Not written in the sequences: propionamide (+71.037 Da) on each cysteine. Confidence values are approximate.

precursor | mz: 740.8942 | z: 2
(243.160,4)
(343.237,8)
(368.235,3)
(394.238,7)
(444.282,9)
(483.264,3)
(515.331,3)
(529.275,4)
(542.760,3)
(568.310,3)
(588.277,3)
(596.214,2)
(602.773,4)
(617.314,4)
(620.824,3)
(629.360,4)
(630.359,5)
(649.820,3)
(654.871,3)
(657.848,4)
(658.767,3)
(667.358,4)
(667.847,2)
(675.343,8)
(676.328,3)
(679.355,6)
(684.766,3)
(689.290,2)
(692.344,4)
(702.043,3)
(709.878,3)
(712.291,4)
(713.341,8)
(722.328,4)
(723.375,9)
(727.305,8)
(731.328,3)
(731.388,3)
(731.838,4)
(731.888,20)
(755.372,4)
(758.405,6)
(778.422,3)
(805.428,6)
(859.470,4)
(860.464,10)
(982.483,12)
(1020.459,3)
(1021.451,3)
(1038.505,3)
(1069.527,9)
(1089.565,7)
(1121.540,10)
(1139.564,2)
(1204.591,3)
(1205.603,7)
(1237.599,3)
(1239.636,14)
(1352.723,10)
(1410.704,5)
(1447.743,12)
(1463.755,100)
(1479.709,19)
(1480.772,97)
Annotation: 343.237 is y3 +PVK | 444.282 is y4 +T | 629.360 is y6 +NA | 758.405 is y7 +E | 982.483 is y9 +SH | 1069.527 is y10 +S | 1239.636 is y12 +GI | 1352.723 is y13 +L | 723.375 is b7 | 667.847 is b13++ | 394.238 is b4-H2O | 568.310 is b6-H2O | 1020.459 is b10-NH3 | 1121.540 is b11-NH3 | 731.888 is prec-H2O++ | 1480.772 is prec
ID: QLGISSHENATPVK
Confidence: 99%
Modified residues: none; Intensity explained: 41%; Cleavages seen: 9 of 13; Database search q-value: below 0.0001; Protein's organism: Homo sapiens; Observed mass: 1479.774 Da

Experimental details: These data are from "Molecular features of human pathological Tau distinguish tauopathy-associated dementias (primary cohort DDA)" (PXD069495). The sample analysed here came from Homo sapiens. Sample conditions: material: cerebral cortex; clinical group: chronic traumatic encephalopathy; extract: sarkosyl-insoluble fraction. Digestion protease: trypsin. Instrument = timsTOF Pro.